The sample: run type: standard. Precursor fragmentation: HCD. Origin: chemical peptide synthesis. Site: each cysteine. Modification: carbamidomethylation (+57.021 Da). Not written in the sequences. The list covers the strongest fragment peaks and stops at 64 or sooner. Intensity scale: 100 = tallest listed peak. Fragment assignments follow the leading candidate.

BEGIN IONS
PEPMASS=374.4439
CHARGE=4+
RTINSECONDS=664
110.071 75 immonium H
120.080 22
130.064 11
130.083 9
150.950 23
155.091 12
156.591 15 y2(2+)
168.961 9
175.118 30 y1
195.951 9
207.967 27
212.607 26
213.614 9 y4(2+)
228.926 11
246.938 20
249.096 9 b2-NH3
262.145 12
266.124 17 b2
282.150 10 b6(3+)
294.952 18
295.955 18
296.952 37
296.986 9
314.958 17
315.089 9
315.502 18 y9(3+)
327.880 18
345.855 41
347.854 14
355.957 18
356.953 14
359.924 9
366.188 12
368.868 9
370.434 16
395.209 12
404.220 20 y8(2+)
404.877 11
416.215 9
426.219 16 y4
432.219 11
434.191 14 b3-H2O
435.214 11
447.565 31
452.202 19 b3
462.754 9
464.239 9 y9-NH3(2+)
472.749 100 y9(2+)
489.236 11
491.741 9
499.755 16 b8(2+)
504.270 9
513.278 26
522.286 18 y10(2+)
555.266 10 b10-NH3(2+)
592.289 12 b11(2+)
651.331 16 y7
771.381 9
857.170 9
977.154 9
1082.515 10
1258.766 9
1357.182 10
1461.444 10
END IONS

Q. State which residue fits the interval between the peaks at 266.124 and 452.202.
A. A difference of 186.078 is observed; it matches tryptophan (W), residue mass 186.079.

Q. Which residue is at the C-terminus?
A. Arginine (R).

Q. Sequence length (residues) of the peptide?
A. It contains 13 residues.

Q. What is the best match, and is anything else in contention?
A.
1. HQWVHRPGAGGHR (0.99)

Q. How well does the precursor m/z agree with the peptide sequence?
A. The error is -2.4 ppm, given a calculated m/z of 374.4448.

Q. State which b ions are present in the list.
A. b2, b3, b6, b8 and b11.

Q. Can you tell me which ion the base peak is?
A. Assignment for m/z 472.749: y9(2+), i.e. the last 9 residues (HRPGAGGHR), charge 2+.

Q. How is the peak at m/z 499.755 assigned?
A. m/z: 499.755 | Ion: b8(2+) | Description: the first 8 residues (HQWVHRPG), charge 2+